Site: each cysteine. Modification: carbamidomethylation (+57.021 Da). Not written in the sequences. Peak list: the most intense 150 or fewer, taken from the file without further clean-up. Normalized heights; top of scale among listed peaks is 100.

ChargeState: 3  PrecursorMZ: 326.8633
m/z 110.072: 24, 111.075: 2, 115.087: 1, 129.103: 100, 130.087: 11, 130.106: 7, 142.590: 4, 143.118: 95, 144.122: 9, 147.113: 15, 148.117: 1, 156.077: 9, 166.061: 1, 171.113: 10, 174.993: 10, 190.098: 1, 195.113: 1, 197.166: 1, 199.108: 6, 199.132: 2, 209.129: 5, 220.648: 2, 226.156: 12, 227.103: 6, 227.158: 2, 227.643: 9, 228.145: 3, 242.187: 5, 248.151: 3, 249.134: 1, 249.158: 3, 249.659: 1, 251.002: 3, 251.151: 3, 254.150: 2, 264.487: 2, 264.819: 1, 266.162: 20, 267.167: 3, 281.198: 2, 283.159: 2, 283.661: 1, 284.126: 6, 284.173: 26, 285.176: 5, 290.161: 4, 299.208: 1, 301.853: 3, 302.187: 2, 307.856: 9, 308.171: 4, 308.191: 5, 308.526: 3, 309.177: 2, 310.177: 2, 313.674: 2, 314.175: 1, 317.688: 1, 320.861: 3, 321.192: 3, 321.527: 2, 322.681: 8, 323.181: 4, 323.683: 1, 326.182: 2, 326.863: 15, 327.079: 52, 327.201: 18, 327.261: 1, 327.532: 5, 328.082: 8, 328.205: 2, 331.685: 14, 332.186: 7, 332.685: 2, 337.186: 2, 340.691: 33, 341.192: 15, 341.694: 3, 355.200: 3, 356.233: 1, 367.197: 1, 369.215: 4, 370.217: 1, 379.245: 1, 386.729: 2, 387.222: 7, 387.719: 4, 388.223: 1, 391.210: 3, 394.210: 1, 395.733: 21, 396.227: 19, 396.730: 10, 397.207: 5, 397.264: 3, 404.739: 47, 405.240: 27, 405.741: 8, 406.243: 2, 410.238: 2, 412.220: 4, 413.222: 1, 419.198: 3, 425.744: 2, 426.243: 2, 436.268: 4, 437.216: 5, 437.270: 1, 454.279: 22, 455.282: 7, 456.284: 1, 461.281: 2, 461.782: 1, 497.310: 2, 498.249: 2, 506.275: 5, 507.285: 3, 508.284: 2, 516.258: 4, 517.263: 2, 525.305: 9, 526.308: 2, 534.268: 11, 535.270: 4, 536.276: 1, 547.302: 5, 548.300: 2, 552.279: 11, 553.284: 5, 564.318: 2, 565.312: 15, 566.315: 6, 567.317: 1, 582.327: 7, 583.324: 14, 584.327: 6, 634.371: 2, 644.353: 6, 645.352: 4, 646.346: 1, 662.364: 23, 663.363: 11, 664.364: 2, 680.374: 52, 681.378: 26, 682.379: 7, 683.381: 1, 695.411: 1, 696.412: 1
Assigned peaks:
| m/z | ion |
|---|---|
| 110.072 | imm(H) |
| 111.075 | imm(H) 13C |
| 129.103 | y1-H2O |
| 130.087 | y1-NH3 |
| 130.106 | y1-H2O 13C |
| 142.590 | y2^2+ |
| 143.118 | a2 |
| 144.122 | a2 13C |
| 147.113 | y1 |
| 148.117 | y1 13C |
| 171.113 | b2 |
| 199.108 | int. PE-CO |
| 199.132 | y3^2+ |
| 226.156 | int. KP |
| 227.103 | int. PE |
| 227.158 | int. KP 13C |
| 227.643 | y4^2+ |
| 228.145 | y4^2+ 13C |
| 242.187 | int. LK |
| 251.151 | int. IH |
| 254.150 | b5-H2O^2+ |
| 266.162 | y2-H2O |
| 267.167 | y2-H2O 13C |
| 281.198 | b3-H2O |
| 283.159 | y5-H2O^2+ |
| 283.661 | y5-H2O^2+ 13C |
| 284.126 | int. PEG |
| 284.173 | y2 |
| 285.176 | y2 13C |
| 299.208 | b3 |
| 307.856 | y8^3+ |
| 308.171 | int. GIH |
| 308.191 | y8^3+ 13C |
| 308.526 | y8^3+ 13C2 |
| 309.177 | int. GIH 13C |
| 320.861 | precursor-H2O^3+ |
| 321.192 | precursor-NH3^3+ |
| 321.527 | precursor-NH3^3+ 13C |
| 326.863 | precursor^3+ |
| 327.201 | precursor^3+ 13C |
| 327.532 | precursor^3+ 13C2 |
| 331.685 | y6-H2O^2+ |
| 332.186 | y6-H2O^2+ 13C |
| 332.685 | y6-H2O^2+ 13C2 |
| 337.186 | int. KPE-H2O |
| 340.691 | y6^2+ |
| 341.192 | y6^2+ 13C |
| 341.694 | y6^2+ 13C2 |
| 355.200 | int. KPE |
| 379.245 | y3-H2O |
| 395.733 | y7-H2O^2+ |
| 396.227 | y7-NH3^2+ |
| 396.730 | y7-NH3^2+ 13C |
| 397.207 | int. PEGI |
| 404.739 | y7^2+ |
| 405.240 | y7^2+ 13C |
| 405.741 | y7^2+ 13C2 |
| 406.243 | y7^2+ 13C3 |
| 412.220 | int. KPEG |
| 413.222 | int. KPEG 13C |
| 436.268 | y4-H2O |
| 437.216 | int. EGIH |
| 437.270 | y4-H2O 13C |
| 454.279 | y4 |
| 455.282 | y4 13C |
| 456.284 | y4 13C2 |
| 461.281 | y8^2+ |
| 461.782 | y8^2+ 13C |
| 497.310 | a5 |
| 525.305 | b5 |
| 526.308 | b5 13C |
| 534.268 | int. PEGIH |
| 535.270 | int. PEGIH 13C |
| 536.276 | int. PEGIH 13C2 |
| 564.318 | b6-H2O |
| 565.312 | y5-H2O |
| 566.315 | y5-H2O 13C |
| 567.317 | y5-H2O 13C2 |
| 582.327 | b6 |
| 583.324 | y5 |
| 584.327 | y5 13C |
| 662.364 | y6-H2O |
| 663.363 | y6-H2O 13C |
| 664.364 | y6-H2O 13C2 |
| 680.374 | y6 |
| 681.378 | y6 13C |
| 682.379 | y6 13C2 |
| 683.381 | y6 13C3 |
| 695.411 | b7 |
Rank 1: GLKPEGIHK
P(correct): 99%
Modifications: none; Elemental formula: C44H75N13O12; Matched intensity: 81%; Source protein: Calreticulin-3 (CALR3, Q96L12); Neutral mass: 977.568 Da; Order taken from the database: none

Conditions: Sample origin: Homo sapiens. Method used for fragmentation: HCD.